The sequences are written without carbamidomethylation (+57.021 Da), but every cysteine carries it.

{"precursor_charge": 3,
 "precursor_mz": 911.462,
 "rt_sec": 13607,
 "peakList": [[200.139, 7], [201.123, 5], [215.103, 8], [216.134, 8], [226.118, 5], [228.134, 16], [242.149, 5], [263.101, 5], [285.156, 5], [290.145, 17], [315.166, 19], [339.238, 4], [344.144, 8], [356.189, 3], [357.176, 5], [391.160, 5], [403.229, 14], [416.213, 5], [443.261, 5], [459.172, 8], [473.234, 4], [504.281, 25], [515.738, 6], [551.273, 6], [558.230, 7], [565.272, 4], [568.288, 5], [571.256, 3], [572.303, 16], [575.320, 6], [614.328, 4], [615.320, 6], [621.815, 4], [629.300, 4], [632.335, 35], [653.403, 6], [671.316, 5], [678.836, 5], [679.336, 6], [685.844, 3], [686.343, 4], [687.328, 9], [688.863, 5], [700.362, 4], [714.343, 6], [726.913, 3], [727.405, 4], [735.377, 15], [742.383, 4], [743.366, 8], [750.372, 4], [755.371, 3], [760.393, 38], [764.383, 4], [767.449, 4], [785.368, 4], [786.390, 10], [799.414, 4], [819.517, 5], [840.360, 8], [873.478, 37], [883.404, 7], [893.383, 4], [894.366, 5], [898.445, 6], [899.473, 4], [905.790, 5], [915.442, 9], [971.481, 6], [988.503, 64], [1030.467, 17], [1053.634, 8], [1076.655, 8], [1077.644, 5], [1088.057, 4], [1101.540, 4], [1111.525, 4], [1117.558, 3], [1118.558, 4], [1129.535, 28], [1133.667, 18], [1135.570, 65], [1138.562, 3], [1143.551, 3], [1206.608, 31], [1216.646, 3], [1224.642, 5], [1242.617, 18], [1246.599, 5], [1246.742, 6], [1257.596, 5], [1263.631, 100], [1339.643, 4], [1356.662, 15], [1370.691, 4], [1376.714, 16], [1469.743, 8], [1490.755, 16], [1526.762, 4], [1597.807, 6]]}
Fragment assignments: y2 (290.145), y3 (403.229), y4 (504.281), y5 (632.335), y6 (760.393), y7 (873.478), y8 (988.503), y9 (1135.570), y9++ (568.288), y10 (1206.608), y11 (1263.631), y12 (1376.714), y12++ (688.863), y13 (1490.755), b2 (216.134), b4 (416.213), b5 (473.234), b6 (572.303), b7 (687.328), b9 (915.442), b10 (1030.467), b10++ (515.738), b11 (1129.535), b11++ (565.272), b12 (1242.617), b12++ (621.815), b13 (1356.662), b13++ (678.836), b14 (1469.743), b14++ (735.377), b15 (1526.762), b16 (1597.807), y5-H2O (614.328), y6-H2O (742.383), y6-NH3 (743.366), y8-NH3 (971.481), y9-H2O (1117.558), y11-NH3 (1246.599), b11-H2O (1111.525), b13-NH3 (1339.643), b15-NH3++ (755.371), a11 (1101.540), precursor-NH3+++ (905.790), internal LN-CO (200.139), internal VD (215.103), internal LN (228.134), internal LQ (242.149), internal FD (263.101), internal NLG (285.156), internal DVE (344.144), internal DLQ (357.176), internal GAFD (391.160), internal DVED (459.172), b13++ M+1 (679.336), y9-H2O M+1 (1118.558)
Potential peptides:
1. SKEAGVDVEDVLNLGAFDLQQTLDR - 99%
Bonds covered: 20 of 24
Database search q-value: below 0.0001

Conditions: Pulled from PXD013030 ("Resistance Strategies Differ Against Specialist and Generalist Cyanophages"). Sample conditions: organism: Synechococcus; treatment: cyanophage infection. The digesting enzyme was trypsin. Acquired on Q Exactive with HCD.